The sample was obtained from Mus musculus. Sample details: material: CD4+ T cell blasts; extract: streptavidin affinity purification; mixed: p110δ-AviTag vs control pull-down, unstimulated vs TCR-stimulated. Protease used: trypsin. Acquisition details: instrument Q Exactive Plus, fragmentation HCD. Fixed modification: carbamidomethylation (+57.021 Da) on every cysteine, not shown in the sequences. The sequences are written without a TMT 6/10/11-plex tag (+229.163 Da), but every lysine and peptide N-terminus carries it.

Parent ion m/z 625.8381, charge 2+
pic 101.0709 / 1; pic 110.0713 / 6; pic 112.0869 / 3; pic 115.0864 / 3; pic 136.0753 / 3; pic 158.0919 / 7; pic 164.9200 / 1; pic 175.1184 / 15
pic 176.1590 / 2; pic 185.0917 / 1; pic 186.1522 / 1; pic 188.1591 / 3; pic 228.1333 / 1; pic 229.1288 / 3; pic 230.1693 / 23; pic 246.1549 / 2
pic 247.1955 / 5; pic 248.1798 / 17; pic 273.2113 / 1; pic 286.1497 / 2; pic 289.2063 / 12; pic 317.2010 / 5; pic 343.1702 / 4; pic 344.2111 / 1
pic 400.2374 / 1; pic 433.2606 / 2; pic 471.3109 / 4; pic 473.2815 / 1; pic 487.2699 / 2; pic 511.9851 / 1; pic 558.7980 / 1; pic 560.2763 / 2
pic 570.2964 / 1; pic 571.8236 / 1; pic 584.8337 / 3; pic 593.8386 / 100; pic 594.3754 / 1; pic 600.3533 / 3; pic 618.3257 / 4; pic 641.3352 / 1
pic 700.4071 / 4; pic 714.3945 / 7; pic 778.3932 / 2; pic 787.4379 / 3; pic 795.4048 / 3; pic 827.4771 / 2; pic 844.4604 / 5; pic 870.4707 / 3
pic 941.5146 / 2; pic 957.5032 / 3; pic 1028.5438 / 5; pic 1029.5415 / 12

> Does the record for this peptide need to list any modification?
Yes, report oxidation on M2.

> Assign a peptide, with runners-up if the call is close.
SM[Oxidation]SLNIGGAR (almost certain)

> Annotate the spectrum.
112.0869 R-17 immonium, 158.0919 y1-17, 175.1184 y1, 228.1333 int(IGG), 229.1288 y2-17, 230.1693 whole tag, 246.1549 y2, 286.1497 y3-17, 289.2063 a1, 317.2010 b1, 343.1702 y4-17, 400.2374 b2-64, 473.2815 y5, 487.2699 b3-64, 570.2964 y6-17, 593.8386 precursor-64^2, 600.3533 b4-64, 700.4071 y7, 714.3945 b5-64, 778.3932 b5, 787.4379 y8, 827.4771 b6-64, 870.4707 y9-64